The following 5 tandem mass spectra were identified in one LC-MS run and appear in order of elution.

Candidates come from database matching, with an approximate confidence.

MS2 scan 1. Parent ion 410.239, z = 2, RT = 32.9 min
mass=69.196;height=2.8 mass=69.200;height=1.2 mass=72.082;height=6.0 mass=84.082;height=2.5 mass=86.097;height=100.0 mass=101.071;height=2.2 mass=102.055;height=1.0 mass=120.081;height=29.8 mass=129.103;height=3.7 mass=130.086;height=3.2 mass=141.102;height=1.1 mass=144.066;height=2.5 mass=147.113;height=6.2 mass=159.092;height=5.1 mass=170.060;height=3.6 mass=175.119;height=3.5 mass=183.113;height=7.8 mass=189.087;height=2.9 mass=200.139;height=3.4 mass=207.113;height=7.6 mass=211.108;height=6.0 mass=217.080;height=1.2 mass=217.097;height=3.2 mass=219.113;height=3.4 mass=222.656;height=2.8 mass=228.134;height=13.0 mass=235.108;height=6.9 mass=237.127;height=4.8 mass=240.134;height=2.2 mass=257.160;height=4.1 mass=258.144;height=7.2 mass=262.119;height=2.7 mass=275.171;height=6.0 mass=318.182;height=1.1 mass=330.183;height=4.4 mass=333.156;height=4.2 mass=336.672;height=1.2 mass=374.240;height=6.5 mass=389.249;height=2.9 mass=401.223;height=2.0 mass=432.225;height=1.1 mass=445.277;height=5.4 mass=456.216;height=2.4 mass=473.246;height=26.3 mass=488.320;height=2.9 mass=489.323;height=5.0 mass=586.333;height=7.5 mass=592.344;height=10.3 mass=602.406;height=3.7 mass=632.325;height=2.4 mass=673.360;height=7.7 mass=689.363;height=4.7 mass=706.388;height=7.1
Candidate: LNFAVQK
Chance of being right: 99%
Chemical formula: C38H62N10O10; Cleavages seen: 6 of 6; Organism: Paracoccus denitrificans
Assigned peaks: 147.113 -> y1+ +K, 275.171 -> y2+ +Q, 374.240 -> y3+ +V, 445.277 -> y4+ +A, 592.344 -> y5+ +F, 706.388 -> y6+ +N, 228.134 -> b2+ +LN, 673.360 -> b6+, 129.103 -> y1-H2O+, 130.086 -> y1-NH3+, 257.160 -> y2-H2O+, 258.144 -> y2-NH3+, 689.363 -> y6-NH3+, 211.108 -> b2-NH3+, 200.139 -> a2+, 219.113 -> internal FA, 262.119 -> internal NF, 318.182 -> internal FAV, 333.156 -> internal NFA, 432.225 -> internal NFAV, 72.082 -> imm(V), 84.082 -> imm(K-NH3), 86.097 -> imm(L/I), 101.071 -> imm(Q), 120.081 -> imm(F)

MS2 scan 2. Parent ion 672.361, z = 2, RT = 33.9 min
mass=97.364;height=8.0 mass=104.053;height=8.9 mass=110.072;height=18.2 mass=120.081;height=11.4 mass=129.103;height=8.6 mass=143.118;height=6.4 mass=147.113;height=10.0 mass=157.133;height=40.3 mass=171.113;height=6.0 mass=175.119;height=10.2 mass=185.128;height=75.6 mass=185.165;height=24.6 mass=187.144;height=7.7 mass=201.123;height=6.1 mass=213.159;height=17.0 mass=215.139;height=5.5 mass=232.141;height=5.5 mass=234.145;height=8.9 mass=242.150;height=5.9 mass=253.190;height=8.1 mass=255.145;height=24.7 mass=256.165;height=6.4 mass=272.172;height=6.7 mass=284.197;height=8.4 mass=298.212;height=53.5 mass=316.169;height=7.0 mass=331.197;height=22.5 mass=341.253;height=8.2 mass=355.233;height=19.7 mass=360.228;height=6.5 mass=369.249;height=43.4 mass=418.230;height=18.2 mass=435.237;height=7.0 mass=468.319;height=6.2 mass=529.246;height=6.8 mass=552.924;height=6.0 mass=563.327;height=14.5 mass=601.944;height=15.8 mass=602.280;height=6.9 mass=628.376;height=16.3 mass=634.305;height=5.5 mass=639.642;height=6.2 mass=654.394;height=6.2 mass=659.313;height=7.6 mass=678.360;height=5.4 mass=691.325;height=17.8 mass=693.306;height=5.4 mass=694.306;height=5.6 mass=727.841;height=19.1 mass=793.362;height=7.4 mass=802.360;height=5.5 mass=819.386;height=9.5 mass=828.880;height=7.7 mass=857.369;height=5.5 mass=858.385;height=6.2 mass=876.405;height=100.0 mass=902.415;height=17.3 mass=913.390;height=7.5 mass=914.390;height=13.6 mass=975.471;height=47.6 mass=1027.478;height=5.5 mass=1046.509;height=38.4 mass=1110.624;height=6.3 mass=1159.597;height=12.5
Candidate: ALLAVGQGSESPSK
Chance of being right: 99%
Chemical formula: C57H98N16O21; Cleavages seen: 11 of 13; Organism: Paracoccus denitrificans
Assigned peaks: 147.113 -> y1+ +K, 234.145 -> y2+ +S, 331.197 -> y3+ +P, 418.230 -> y4+ +S, 634.305 -> y6+ +SE, 691.325 -> y7+ +G, 819.386 -> y8+ +Q, 876.405 -> y9+ +G, 975.471 -> y10+ +V, 1046.509 -> y11+ +A, 1159.597 -> y12+ +L, 185.128 -> b2+ +AL, 298.212 -> b3+ +L, 369.249 -> b4+ +A, 468.319 -> b5+ +V, 129.103 -> y1-H2O+, 802.360 -> y8-NH3+, 157.133 -> a2+, 341.253 -> a4+, 143.118 -> internal AV-CO, 171.113 -> internal AV, 284.197 -> internal LAV
Probable co-eluting peptide: VLFAMHETGNTHDKPYR, 3+, precursor 672.66. Ions: 175.119 -> y1+, 213.159 -> b2+, 360.228 -> b3+, 435.237 -> y3+, 563.327 -> y4+, 678.360 -> y5+

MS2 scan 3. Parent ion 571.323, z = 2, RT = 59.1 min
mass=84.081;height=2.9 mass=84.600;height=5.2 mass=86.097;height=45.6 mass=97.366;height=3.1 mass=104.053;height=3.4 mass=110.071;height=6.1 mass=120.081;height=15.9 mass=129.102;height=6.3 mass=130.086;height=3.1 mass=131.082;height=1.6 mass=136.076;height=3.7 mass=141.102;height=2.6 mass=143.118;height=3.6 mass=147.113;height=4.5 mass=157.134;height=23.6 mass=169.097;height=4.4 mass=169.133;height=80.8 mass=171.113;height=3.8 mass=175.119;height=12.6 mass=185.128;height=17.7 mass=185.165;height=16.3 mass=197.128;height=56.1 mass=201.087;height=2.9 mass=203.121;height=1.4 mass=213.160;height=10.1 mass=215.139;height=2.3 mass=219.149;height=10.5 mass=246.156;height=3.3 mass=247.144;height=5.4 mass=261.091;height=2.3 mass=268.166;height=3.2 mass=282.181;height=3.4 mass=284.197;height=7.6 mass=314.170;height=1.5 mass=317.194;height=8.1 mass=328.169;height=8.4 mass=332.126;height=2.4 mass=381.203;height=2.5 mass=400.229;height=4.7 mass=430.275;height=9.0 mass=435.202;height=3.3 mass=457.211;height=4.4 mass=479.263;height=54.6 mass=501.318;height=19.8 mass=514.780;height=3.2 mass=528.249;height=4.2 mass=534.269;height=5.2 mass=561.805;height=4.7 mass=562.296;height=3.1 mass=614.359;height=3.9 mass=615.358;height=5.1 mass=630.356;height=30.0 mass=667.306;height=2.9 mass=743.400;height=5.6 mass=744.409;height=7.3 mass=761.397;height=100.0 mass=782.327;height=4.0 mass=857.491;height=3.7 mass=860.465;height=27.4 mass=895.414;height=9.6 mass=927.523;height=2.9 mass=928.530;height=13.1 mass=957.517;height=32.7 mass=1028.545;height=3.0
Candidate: IAPVMEAIAAR
Chance of being right: 99%
Chemical formula: C50H88N14O14S; Cleavages seen: 10 of 10; Organism: Paracoccus denitrificans
Assigned peaks: 175.119 -> y1+ +R, 246.156 -> y2+ +A, 317.194 -> y3+ +A, 430.275 -> y4+ +I, 501.318 -> y5+ +A, 630.356 -> y6+ +E, 761.397 -> y7+ +M, 381.203 -> y7++, 860.465 -> y8+ +V, 957.517 -> y9+ +P, 479.263 -> y9++, 1028.545 -> y10+ +A, 514.780 -> y10++, 185.128 -> b2+ +IA, 282.181 -> b3+ +P, 157.134 -> a2+, 141.102 -> internal AP-CO, 169.097 -> internal AP, 169.133 -> internal PV-CO, 197.128 -> internal PV, 201.087 -> internal EA, 261.091 -> internal ME, 268.166 -> internal APV, 314.170 -> internal EAI, 328.169 -> internal PVM, 332.126 -> internal MEA, 457.211 -> internal PVME, 528.249 -> internal PVMEA, 86.097 -> imm(L/I), 104.053 -> imm(M)
Probable co-eluting peptide: LVALELTPAGR, 2+, precursor 570.34. Ions: 213.160 -> b2+, 284.197 -> b3+, 400.229 -> y4+, 614.359 -> y6+, 743.400 -> y7+, 927.523 -> y9+

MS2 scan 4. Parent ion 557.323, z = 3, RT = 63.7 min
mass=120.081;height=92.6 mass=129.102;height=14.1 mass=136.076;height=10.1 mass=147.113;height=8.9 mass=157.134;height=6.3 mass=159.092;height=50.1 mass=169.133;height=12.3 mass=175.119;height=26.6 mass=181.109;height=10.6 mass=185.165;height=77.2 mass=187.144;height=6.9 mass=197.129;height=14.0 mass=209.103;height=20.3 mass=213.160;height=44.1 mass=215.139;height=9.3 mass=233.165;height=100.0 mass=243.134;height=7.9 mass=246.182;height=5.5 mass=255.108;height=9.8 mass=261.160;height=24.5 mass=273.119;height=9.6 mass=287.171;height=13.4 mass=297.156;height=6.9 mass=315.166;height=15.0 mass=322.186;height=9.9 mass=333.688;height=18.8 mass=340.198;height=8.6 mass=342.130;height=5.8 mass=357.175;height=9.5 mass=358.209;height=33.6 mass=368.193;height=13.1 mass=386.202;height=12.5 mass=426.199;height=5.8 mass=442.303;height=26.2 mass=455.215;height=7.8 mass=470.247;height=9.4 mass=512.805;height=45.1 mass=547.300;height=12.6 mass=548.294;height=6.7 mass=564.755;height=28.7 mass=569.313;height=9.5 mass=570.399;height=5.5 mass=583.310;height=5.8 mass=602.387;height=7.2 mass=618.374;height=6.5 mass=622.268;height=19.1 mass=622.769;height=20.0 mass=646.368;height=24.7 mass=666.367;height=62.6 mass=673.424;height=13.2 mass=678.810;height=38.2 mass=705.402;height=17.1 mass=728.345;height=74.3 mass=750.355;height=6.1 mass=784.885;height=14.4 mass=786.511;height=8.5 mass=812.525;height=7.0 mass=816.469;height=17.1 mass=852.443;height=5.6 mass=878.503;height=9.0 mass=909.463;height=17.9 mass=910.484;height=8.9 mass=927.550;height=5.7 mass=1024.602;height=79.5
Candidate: FIAGSGLPDELKPVVK
Chance of being right: 99%
Chemical formula: C78H128N18O22; Cleavages seen: 8 of 15; Organism: Paracoccus denitrificans
Assigned peaks: 147.113 -> y1+ +K, 246.182 -> y2+ +V, 442.303 -> y4+ +PV, 570.399 -> y5+ +K, 812.525 -> y7+ +EL, 927.550 -> y8+ +D, 1024.602 -> y9+ +P, 512.805 -> y9++, 705.402 -> y14++, 261.160 -> b2+ +FI, 129.102 -> y1-H2O+, 233.165 -> a2+, 273.119 -> internal AGSG, 315.166 -> internal GSGL, 342.130 -> internal PDE, 455.215 -> internal LPDE, 583.310 -> internal PDELK, 120.081 -> imm(F)
Probable co-eluting peptide: HAPLAGVIGWPVAHSR, 3+, precursor 556.64. Ions: 175.119 -> y1+, 209.103 -> b2+, 470.247 -> y4+, 547.300 -> b6+, 569.313 -> y5+, 646.368 -> b7+, 666.367 -> y6+, 816.469 -> b9+, 852.443 -> y7+, 909.463 -> y8+

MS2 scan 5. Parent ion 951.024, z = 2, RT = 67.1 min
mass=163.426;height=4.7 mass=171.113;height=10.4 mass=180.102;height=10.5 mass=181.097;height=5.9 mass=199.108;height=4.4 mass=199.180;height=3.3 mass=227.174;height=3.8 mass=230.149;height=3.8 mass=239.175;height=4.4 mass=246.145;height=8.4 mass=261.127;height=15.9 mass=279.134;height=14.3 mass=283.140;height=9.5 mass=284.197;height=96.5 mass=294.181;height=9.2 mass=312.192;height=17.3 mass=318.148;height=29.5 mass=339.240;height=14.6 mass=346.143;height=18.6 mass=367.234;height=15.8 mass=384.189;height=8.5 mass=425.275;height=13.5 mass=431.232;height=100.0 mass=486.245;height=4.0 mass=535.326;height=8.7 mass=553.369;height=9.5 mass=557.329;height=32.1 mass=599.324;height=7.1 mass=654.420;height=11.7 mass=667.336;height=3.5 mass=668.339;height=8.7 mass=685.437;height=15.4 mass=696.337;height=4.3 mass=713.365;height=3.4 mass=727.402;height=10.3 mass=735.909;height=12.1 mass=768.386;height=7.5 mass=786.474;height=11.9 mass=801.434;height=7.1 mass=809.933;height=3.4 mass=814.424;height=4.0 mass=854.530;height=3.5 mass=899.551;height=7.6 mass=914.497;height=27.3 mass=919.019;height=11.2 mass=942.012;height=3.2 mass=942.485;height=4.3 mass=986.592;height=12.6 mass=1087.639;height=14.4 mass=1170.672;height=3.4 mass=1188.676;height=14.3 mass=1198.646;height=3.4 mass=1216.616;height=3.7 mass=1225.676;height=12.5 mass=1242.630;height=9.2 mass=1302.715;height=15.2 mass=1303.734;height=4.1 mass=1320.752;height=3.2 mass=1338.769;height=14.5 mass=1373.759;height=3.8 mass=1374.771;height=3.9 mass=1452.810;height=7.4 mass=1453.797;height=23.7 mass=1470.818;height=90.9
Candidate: LGLM[Oxidation]PANTTSLTKPTLIN
Chance of being right: 99%
Chemical formula: C83H145N21O27S; Cleavages seen: 13 of 17; Organism: Paracoccus denitrificans
Assigned peaks: 246.145 -> y2+ +IN, 557.329 -> y5+ +PTL, 685.437 -> y6+ +K, 786.474 -> y7+ +T, 899.551 -> y8+ +L, 986.592 -> y9+ +S, 1087.639 -> y10+ +T, 1188.676 -> y11+ +T, 1302.715 -> y12+ +N, 1373.759 -> y13+ +A, 1470.818 -> y14+ +P, 735.909 -> y14++, 171.113 -> b2+ +LG, 284.197 -> b3+ +L, 431.232 -> b4+ +M[Oxidation], 599.324 -> b6+ +PA, 713.365 -> b7+ +N, 814.424 -> b8+ +T, 1216.616 -> b12+, 535.326 -> y10-H2O++, 1170.672 -> y11-H2O+, 1452.810 -> y14-H2O+, 1453.797 -> y14-NH3+, 727.402 -> y14-NH3++, 367.234 -> b4-CH4SO+, 696.337 -> b7-NH3+, 919.019 -> precursor-CH4SO++, 942.012 -> precursor-H2O++, 181.097 -> internal PT-H2O, 199.108 -> internal PT, 199.180 -> internal LI-CO, 227.174 -> internal LI, 230.149 -> internal TK, 261.127 -> internal LM[Oxidation], 283.140 -> internal PAN, 294.181 -> internal PTL-H2O, 312.192 -> internal PTL, 318.148 -> internal GLM[Oxidation], 384.189 -> internal PANT, 425.275 -> internal PTLI, 1374.771 -> y13+ M+1

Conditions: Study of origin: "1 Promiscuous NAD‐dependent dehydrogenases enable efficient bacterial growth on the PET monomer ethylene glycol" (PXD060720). Source species: Paracoccus denitrificans SD1. Sample conditions: material: cells. Proteolysis was carried out with trypsin. Peptides were fragmented with HCD and the spectra were recorded on Orbitrap Exploris 480.